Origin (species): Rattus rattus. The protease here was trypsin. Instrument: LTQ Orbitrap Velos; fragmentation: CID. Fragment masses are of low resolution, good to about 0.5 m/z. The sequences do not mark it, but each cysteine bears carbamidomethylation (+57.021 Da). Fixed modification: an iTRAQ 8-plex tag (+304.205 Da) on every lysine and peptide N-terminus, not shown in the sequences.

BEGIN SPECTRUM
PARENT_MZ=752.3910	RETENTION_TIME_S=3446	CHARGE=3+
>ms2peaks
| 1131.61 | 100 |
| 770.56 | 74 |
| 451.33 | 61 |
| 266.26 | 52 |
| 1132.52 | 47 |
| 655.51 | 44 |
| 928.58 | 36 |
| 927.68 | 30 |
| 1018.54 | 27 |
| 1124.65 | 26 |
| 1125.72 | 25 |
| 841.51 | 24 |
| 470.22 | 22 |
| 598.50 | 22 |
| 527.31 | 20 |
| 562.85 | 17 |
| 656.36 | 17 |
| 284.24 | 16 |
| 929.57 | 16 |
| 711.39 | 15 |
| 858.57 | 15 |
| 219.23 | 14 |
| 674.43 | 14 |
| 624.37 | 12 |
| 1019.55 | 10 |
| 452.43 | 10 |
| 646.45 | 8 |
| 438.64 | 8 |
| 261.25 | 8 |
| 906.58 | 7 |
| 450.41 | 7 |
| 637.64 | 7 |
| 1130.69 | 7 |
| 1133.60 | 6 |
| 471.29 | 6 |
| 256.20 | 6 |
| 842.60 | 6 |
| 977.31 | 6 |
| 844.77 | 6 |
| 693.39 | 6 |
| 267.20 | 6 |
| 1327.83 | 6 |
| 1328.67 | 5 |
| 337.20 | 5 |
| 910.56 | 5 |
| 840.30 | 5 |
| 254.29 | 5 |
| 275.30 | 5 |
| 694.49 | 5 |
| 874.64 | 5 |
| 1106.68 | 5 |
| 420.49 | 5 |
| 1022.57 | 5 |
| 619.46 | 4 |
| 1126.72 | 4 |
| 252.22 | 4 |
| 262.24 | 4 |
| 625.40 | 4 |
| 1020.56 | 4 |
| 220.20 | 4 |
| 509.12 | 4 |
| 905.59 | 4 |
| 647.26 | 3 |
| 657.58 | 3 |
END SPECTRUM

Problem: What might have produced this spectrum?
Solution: DGFSFCIPVSADGFK
Confidence: secure, 99%

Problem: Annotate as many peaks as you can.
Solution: y1 = 451.33; y2 = 598.50; y3 = 655.51; y4 = 770.56; y5 = 841.51; y6 = 928.58; y8 = 1124.65; y8++ = 562.85; y9++ = 619.46; b3 = 624.37; b4 = 711.39; b5 = 858.57; b6 = 1018.54; b7 = 1131.61; b9 = 1327.83; y6-H2O = 910.56; y8-H2O = 1106.68; b4-H2O = 693.39; y1 isotope = 452.43; b3 isotope = 625.40; y3 isotope = 656.36; y5 isotope = 842.60; y6 isotope = 929.57; b6 isotope = 1019.55; b7 isotope = 1132.52; b9 isotope = 1328.67